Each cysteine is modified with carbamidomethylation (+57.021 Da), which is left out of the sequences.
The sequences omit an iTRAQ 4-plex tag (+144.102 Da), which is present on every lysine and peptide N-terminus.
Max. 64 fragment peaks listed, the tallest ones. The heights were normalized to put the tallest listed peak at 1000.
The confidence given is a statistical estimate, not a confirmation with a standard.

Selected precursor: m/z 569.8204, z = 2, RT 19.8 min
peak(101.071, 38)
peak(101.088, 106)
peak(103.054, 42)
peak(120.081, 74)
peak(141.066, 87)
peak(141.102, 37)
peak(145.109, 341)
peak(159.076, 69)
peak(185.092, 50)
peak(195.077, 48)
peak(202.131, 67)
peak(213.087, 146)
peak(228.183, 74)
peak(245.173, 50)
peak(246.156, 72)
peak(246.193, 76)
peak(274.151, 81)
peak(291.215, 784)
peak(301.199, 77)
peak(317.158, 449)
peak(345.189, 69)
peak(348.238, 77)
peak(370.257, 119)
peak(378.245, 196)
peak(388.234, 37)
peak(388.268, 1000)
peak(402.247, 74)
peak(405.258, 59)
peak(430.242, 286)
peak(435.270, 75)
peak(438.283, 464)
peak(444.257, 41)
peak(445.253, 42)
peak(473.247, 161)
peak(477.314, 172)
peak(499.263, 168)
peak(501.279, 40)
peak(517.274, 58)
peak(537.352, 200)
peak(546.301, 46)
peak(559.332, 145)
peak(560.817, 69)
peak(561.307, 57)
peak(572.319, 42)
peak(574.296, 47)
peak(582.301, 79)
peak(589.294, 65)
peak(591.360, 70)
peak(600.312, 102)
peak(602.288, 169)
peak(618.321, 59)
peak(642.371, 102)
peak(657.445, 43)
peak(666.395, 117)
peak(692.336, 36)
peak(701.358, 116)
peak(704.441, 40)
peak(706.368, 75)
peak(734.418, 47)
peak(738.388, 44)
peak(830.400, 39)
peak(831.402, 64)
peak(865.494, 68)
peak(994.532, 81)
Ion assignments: 291.215 is y1 +K; 438.283 is y2 +F; 537.352 is y3 +V; 666.395 is y4 +E; 865.494 is y6 +AQ; 274.151 is b1 +E; 345.189 is b2 +A; 473.247 is b3 +Q; 602.288 is b4 +E; 701.358 is b5 +V; 831.402 is b6-NH3; 246.156 is a1; 445.253 is a3; 574.296 is a4; 560.817 is precursor-H2O++; 561.307 is precursor-NH3++; 101.071 is Imm-Q; 120.081 is Imm-F; 145.109 is intact tag
Call: EAQEVFK [secure]
Modified residues: only the fixed ones
Molecular formula: C46[13C]6H83N11[15N]2O15
Precursor mass error: -1.0 ppm
Matched intensity: 38%
Cleavages seen: 6 of 6
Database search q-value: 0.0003
Protein: Apolipoprotein B-100 (APOB, P04114)
Location: 4279-4285
Protein's organism: Homo sapiens
Precursor neutral mass: 1137.626 Da
Order not shown by the fragments: none

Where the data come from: The sample was taken from Homo sapiens. The sample: material: brain vessel tissue; groups in itraq mix: control and three intracranial aneurysm subgroups (pooled). The proteins were cleaved with trypsin. Recorded with HCD fragmentation (instrument: LTQ Orbitrap).